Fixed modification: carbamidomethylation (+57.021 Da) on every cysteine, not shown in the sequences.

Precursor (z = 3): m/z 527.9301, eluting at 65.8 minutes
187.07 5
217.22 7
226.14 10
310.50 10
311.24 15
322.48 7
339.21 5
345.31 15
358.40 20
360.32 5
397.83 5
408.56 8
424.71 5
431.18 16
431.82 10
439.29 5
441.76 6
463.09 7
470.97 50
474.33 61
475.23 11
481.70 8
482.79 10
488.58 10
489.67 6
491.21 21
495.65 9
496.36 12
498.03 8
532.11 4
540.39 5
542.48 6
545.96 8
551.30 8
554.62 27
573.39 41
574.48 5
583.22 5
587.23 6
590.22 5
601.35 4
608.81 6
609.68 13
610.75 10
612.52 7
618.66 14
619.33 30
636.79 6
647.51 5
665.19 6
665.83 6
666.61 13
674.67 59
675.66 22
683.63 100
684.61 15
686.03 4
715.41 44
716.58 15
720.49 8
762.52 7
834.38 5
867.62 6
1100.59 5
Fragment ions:
ion	m/z
y3 +VAR	345.31
y4 +E	474.33
y5 +V	573.39
y6 +F	720.49
y7 +N	834.38
y9 +HE	1100.59
y11++ +EH	683.63
b7++	431.18
b9++ +FV	554.62
y4 iso1	475.23
y5 iso1	574.48
Proposed peptide: TLEHHENFVEVAR picked at isotope +1 - 75%; else TLEHHEN[+0.9840]FVEVAR - 5%
A deamidated peptide is hard to tell from a heavier isotope of the unmodified one.
From protein: Ankyrin-1 (ANK1, A0AAA9SPF9); Residues: 1301-1313; Neutral mass: 1580.768 Da (M+1 peak)

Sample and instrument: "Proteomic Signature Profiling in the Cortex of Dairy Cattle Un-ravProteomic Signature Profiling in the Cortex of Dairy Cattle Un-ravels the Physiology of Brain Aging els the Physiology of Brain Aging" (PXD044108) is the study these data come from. Sample species: Bos taurus. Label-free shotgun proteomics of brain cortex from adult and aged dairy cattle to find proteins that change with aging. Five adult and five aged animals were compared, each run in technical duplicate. Sample conditions: material: brain cortex; health: healthy; treatment: aged (16-24 years). Digest: trypsin. Instrument and fragmentation method: LTQ Orbitrap, CID. Fragments were measured at unit resolution, so match them within 0.5 m/z.